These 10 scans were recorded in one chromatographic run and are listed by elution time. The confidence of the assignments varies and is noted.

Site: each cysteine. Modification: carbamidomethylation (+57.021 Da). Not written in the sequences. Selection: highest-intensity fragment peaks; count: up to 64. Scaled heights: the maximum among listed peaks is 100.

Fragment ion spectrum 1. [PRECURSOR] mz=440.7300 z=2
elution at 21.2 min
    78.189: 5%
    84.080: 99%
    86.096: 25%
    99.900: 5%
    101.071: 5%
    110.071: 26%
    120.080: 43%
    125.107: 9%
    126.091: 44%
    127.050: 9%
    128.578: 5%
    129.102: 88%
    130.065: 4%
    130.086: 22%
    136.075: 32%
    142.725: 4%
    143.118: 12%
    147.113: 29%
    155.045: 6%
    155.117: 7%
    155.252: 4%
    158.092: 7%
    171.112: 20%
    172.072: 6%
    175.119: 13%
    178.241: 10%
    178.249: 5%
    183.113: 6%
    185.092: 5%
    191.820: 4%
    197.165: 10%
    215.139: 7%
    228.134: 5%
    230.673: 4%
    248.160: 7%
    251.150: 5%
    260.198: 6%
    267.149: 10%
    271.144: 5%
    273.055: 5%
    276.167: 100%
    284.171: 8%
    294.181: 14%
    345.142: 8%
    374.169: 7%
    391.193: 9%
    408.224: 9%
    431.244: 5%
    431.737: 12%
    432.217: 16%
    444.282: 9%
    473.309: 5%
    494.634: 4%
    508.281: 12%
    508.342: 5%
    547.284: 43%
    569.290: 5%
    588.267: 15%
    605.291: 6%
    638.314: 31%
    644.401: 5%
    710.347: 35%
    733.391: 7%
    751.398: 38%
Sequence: [Acetyl]-KYGVDTR, probability 90%
Mass error: +0.5 ppm | Matched intensity: 40% | Order not fixed by the main ion series: V4-D5
Peak identities:
276.167: y2
84.080: imm(K-NH3)
547.284: y5
710.347: y6
136.075: imm(Y)
171.112: b1
432.217: parent-NH3++
588.267: b5-NH3
175.119: y1
143.118: a1
391.193: b3
158.092: y1-NH3
374.169: b3-NH3
605.291: b5

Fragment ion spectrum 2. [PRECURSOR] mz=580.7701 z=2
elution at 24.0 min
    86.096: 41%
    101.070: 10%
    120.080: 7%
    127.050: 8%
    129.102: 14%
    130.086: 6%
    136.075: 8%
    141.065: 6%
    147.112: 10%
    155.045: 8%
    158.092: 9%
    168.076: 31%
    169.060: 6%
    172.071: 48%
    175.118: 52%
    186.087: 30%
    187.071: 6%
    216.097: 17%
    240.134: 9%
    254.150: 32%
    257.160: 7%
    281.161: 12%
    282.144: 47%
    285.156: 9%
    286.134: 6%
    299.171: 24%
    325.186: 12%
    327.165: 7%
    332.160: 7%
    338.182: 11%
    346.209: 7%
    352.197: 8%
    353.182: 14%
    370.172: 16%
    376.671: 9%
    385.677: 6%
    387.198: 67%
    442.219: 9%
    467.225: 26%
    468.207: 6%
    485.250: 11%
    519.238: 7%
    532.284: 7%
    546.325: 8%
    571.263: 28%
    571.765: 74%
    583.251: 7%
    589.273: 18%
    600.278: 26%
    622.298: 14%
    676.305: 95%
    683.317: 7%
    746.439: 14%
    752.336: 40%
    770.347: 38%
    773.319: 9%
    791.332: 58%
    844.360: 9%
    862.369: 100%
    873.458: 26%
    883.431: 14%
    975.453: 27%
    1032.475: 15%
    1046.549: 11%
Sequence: QGIADSW[Oxidation]PDR, probability 75%
Peak identities:
862.369: y7
676.305: y5
571.765: parent-H2O++
387.198: y3
791.332: y6
175.118: y1
282.144: b3-NH3
86.096: imm(L/I)
168.076: b2-H2O
186.087: b2
571.263: y4-H2O
975.453: y8
467.225: b5-H2O
299.171: b3
589.273: y4
370.172: y3-NH3
1032.475: y9
353.182: b4-NH3
281.161: b3-H2O
101.070: a1
158.092: a2
844.360: y7-H2O
773.319: y6-H2O
352.197: b4-H2O
187.071: internal AD
169.060: b2-NH3
468.207: b5-NH3

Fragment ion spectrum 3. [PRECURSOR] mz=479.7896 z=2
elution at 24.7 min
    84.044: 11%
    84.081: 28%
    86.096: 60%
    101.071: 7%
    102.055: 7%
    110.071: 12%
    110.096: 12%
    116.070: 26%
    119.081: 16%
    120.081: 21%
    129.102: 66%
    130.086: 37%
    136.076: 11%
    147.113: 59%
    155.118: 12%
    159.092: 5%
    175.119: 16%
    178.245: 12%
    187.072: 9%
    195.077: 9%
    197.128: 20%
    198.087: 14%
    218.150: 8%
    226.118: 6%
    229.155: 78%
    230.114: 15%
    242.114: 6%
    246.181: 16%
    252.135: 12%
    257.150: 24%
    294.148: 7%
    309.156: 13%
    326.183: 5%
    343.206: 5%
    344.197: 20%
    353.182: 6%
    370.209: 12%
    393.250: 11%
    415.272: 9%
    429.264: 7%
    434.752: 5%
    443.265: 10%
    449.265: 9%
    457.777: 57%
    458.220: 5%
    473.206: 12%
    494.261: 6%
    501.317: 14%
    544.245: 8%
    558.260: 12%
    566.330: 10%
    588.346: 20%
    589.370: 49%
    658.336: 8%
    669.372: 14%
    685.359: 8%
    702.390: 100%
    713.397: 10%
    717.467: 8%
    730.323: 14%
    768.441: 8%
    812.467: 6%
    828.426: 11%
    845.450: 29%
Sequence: [Delta:H(2)C(2)]-TNKPVFVK, probability 75%
Peak identities:
229.155: y2-NH3
129.102: y1-H2O
147.113: y1
589.370: y5
130.086: y1-NH3
84.081: imm(K-NH3)
120.081: imm(F)
344.197: internal PVF
246.181: y2
370.209: b3
393.250: y3
713.397: b6
566.330: b5
443.265: internal PVFV
717.467: y6
242.114: b2
353.182: b3-NH3
812.467: b7

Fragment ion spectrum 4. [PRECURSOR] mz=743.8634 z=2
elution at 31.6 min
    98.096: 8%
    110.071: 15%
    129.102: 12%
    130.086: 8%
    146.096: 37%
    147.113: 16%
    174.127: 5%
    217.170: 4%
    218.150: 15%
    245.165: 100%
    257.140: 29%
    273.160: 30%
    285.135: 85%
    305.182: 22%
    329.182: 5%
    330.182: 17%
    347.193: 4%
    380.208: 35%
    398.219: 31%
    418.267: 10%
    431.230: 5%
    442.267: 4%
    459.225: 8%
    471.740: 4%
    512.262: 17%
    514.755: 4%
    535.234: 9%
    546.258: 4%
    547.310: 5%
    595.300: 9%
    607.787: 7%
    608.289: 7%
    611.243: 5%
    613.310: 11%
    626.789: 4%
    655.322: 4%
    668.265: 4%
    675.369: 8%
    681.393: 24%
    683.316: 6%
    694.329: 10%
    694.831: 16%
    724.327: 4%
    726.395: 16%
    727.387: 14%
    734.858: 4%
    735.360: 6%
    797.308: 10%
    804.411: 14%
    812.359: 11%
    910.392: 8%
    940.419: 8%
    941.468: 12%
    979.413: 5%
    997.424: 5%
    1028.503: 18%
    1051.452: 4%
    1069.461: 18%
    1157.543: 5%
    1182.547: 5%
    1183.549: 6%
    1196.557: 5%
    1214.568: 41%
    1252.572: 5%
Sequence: no confident match

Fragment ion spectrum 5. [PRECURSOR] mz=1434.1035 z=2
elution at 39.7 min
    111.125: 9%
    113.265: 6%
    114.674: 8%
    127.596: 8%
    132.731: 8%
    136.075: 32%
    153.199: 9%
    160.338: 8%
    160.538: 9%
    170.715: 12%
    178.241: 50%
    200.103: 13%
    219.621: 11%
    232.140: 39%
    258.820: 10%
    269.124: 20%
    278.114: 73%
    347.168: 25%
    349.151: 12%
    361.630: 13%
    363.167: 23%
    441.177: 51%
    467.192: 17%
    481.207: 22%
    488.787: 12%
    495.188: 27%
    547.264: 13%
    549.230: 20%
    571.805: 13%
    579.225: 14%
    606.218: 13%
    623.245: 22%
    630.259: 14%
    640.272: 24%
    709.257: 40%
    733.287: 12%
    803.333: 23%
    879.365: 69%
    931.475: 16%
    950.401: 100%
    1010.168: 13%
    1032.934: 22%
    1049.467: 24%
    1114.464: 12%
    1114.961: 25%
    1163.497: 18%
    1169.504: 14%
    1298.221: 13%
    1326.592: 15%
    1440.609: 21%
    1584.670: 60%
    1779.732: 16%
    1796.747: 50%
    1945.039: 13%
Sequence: YNYAQYPGNPN[Deamidated]GSNYNVAGICSDDGR, probability 98%
Mass error: +1.2 ppm | Matched intensity: 73% | Organism: Prevotella intermedia | Order not fixed by the main ion series: Y1-N2, A4-Q5, P7-N9, P10-N11, G12-S13, N14-Y15, G19-I20, S22-D23, G25-R26
Peak identities:
950.401: y9
278.114: b2
879.365: y8
1584.670: y15
441.177: b3
1796.747: y17
709.257: y6
232.140: y2
136.075: imm(Y)
495.188: b4-NH3
347.168: y3
1114.961: y21++ M+1
1049.467: y10
640.272: b5
803.333: b6
363.167: internal YAQ
1032.934: y20++
623.245: b5-NH3
481.207: internal PGNPN[Deamidated]
1440.609: y13
549.230: y5
269.124: internal PGN
1163.497: y11
1779.732: y17-NH3
1169.504: y22-H2O++
200.103: internal AQ
349.151: internal NYA
1114.464: y21++

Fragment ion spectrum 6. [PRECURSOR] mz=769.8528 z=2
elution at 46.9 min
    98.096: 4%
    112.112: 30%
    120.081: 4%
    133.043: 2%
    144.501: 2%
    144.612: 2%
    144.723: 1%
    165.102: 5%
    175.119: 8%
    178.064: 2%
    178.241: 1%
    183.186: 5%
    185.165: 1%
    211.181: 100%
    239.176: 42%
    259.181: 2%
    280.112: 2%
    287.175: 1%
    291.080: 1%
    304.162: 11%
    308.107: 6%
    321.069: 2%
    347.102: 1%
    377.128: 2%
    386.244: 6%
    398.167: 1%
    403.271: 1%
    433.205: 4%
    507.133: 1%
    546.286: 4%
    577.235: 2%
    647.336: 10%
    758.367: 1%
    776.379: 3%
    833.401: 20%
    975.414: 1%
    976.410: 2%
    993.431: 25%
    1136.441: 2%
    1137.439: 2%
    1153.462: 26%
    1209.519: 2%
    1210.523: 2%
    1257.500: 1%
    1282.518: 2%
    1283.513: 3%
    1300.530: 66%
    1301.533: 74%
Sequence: [Delta:H(2)C(2)]-VIFCCGETLEER, probability 80%
Peak identities:
211.181: a2
1301.533: y10 M+1
1300.530: y10
239.176: b2
1153.462: y9
833.401: y7
304.162: y2
647.336: y5
175.119: y1
386.244: b3
308.107: internal FC
433.205: y3
120.081: imm(F)
98.096: a1
546.286: y4
1283.513: y10-NH3
776.379: y6
976.410: y8-NH3
133.043: imm(C(cam))
1137.439: y9-NH3 M+1
1136.441: y9-NH3
577.235: y9++
1282.518: y10-H2O
321.069: internal CC
280.112: internal FC-CO
507.133: internal CCGE
347.102: internal CGE
975.414: b8-H2O
758.367: y6-H2O

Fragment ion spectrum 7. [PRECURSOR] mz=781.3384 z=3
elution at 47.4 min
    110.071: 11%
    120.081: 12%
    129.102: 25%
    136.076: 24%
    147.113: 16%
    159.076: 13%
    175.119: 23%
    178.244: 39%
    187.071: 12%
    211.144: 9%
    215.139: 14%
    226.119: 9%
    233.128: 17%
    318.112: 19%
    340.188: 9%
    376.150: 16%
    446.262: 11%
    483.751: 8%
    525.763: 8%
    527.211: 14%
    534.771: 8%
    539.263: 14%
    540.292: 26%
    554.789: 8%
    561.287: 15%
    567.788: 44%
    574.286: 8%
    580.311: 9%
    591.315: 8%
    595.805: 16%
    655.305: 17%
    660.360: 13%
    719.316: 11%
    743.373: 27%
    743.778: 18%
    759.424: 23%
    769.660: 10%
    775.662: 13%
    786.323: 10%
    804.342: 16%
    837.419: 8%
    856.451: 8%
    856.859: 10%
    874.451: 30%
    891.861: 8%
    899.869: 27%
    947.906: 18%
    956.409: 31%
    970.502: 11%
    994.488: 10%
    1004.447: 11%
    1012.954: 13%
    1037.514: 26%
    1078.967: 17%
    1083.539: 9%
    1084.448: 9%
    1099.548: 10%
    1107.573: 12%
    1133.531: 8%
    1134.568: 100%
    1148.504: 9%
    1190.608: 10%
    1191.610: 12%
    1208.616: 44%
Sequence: GEMILSEGEVCENIYYIER plus a calcium ion in place of two protons (+37.947 Da), site not determined, probability 90%
Peak identities:
956.409: y15++
743.373: y5
899.869: y14++
136.076: imm(Y)
175.119: y1
318.112: b3
947.906: y15-NH3++
775.662: parent-NH3+++
1012.954: y16++
159.076: a2
187.071: b2
719.316: y17+++
970.502: y7
1004.447: y16-NH3++
1099.548: y8
580.311: y4
856.451: y6

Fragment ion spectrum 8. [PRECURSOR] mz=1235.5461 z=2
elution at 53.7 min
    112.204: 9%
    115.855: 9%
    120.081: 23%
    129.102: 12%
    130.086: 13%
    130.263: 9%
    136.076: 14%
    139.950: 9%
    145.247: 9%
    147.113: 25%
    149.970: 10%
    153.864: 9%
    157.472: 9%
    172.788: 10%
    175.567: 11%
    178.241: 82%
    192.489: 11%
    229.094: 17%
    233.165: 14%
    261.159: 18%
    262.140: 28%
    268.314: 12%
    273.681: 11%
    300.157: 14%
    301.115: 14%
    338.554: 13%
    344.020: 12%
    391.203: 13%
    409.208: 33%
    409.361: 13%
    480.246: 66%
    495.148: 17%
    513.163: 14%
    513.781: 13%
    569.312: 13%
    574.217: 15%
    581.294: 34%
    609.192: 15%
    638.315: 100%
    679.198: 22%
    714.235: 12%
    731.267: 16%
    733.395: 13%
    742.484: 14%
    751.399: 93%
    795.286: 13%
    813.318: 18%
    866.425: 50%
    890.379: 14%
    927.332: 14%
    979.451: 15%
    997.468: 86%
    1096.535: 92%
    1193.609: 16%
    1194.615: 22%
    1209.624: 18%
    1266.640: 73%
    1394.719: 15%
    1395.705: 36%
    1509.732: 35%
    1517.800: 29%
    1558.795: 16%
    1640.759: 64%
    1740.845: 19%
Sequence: NNN[Deamidated]GENSVMNEGIVMDLGTAFDK, probability 85%
Mass error: -0.5 ppm | Matched intensity: 60% | Organism: Prevotella intermedia | Order not fixed by the main ion series: N3-S7, N10-E11
Peak identities:
638.315: y6
751.399: y7
1096.535: y10
997.468: y9
1266.640: y12
480.246: y4
1640.759: y15
866.425: y8
1509.732: y14
581.294: y5
409.208: y3
262.140: y2
147.113: y1
120.081: imm(F)
1209.624: y11
229.094: b2
731.267: b7
979.451: y9-H2O
513.163: b5-NH3
300.157: internal EGI
301.115: internal GEN
130.086: y1-NH3
733.395: y7-H2O
714.235: b7-NH3
129.102: y1-H2O

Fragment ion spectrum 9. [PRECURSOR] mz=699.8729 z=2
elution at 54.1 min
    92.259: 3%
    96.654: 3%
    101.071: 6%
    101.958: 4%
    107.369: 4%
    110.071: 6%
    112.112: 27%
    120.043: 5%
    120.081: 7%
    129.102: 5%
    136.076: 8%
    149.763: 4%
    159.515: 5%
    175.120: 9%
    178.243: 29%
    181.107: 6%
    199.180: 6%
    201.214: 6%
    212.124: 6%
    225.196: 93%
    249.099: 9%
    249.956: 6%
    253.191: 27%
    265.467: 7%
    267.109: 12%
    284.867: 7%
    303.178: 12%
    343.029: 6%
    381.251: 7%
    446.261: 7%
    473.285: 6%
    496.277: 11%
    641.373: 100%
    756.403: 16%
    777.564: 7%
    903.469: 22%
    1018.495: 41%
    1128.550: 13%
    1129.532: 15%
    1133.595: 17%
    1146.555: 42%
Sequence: [Delta:H(2)C(2)]-LLQDFDPAGIGAR, probability 70%
Peak identities:
641.373: y7
225.196: a2
1146.555: y11
1018.495: y10
112.112: a1
253.191: b2
903.469: y9
756.403: y8
1129.532: y11-NH3
1128.550: y11-H2O
303.178: y3
496.277: b4
175.120: y1
120.081: imm(F)
381.251: b3
473.285: y5
101.071: imm(Q)

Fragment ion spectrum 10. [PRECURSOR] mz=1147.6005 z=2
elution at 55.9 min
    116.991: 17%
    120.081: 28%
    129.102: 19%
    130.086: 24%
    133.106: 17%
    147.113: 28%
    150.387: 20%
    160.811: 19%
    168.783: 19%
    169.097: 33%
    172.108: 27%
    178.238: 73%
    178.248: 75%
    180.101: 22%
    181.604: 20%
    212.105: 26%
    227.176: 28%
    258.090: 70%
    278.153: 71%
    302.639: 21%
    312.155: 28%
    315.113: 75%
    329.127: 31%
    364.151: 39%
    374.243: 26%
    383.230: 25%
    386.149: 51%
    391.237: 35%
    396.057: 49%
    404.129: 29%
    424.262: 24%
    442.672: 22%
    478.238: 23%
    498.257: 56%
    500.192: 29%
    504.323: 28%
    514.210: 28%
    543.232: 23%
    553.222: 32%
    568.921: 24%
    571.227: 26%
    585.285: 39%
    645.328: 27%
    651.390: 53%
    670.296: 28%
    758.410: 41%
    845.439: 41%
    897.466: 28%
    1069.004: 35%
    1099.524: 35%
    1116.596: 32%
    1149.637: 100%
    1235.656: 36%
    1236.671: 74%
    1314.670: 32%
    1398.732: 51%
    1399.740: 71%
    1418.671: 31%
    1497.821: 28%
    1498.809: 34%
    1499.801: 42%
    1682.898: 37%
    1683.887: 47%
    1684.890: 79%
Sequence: ILGPCAGGAVYSPALTDFIIMK, probability 99%
Mass error: +0.6 ppm | Matched intensity: 44% | Order not fixed by the main ion series: G3-A6, G7-A9, S12-A14, L15-D17
Peak identities:
1684.890: y16 M+2
315.113: internal GPC
278.153: y2
1399.740: y12 M+1
498.257: internal PALTD
651.390: y5
1398.732: y12
386.149: internal GPCA
1683.887: y16 M+1
364.151: internal TDF
1682.898: y16
1235.656: y11
391.237: y3
1314.670: b14
329.127: internal PCA
1497.821: y13
227.176: b2
514.210: internal PCAGGA
120.081: imm(F)
147.113: y1
504.323: y4
645.328: internal PALTDF
374.243: internal FII
383.230: internal PALT
130.086: y1-NH3
129.102: y1-H2O

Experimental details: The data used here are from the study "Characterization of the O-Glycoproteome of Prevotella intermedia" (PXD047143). Sample source (organism): Prevotella intermedia ATCC 25611 = DSM 20706. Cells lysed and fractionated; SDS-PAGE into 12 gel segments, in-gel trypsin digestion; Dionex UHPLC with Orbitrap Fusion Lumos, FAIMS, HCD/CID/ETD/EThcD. Proteolysis was carried out with trypsin. These are HCD spectra acquired on Orbitrap Fusion Lumos.